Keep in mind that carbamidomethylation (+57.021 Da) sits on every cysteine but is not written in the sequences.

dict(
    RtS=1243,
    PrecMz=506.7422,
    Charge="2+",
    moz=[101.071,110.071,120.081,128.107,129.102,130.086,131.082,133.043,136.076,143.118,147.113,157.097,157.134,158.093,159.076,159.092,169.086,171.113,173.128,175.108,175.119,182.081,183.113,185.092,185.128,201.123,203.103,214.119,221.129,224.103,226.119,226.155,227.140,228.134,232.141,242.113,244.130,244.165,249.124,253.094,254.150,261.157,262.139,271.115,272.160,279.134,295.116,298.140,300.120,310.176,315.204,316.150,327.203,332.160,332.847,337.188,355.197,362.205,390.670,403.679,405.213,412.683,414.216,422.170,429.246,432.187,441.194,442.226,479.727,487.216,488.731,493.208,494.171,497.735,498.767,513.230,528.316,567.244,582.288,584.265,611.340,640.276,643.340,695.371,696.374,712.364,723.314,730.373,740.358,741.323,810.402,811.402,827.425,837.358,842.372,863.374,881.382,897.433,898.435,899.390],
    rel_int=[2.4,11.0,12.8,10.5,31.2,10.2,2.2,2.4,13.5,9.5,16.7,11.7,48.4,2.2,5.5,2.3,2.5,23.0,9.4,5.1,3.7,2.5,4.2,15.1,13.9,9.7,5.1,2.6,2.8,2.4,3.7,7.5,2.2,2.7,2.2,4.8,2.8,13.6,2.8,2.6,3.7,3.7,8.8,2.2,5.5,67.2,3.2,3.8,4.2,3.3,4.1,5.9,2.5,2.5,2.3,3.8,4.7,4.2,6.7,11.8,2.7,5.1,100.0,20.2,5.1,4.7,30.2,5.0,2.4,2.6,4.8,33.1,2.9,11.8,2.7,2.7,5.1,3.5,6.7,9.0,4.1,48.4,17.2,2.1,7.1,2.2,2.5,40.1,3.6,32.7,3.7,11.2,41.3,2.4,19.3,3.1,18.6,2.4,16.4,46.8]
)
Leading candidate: LGTTFACDK (near certain, 99%)
Molecular formula: C43H69N11O15S | Calculated monoisotopic mass: 1011.4695 Da | Precursor mass error: +0.3 ppm | Intensity explained: 39% | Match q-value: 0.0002 | Residues the ladder does not order: none
Peaks accounted for:
immonium F	120.08
y1-H2O	129.10
y1-NH3	130.09
immonium C(cam)	133.04
a2	143.12
y1	147.11
b2	171.11
y2-H2O	244.13
a3	244.17
b3-H2O	254.15
y2	262.14
b3	272.16
b4-H2O	355.20
y7-H2O^2	412.68
y3	422.17
y8-H2O^2	441.19
y4	493.21
int(FACD)	494.17
precursor-H2O^2	497.74
y5	640.28
y6-H2O	723.31
y6	741.32
y7	842.37
y8-H2O	881.38
y8	899.39
Further peaks fit a co-eluting peptide: LSDLGYTNK (2+, m/z 505.76): b2 201.12, y2 261.16, b3 316.15, y3 362.21, y5 582.29, y6 695.37, y7 810.40, y8 897.43

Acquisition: The proteins underwent trypsin digestion. Acquired on Orbitrap Exploris 480 with HCD.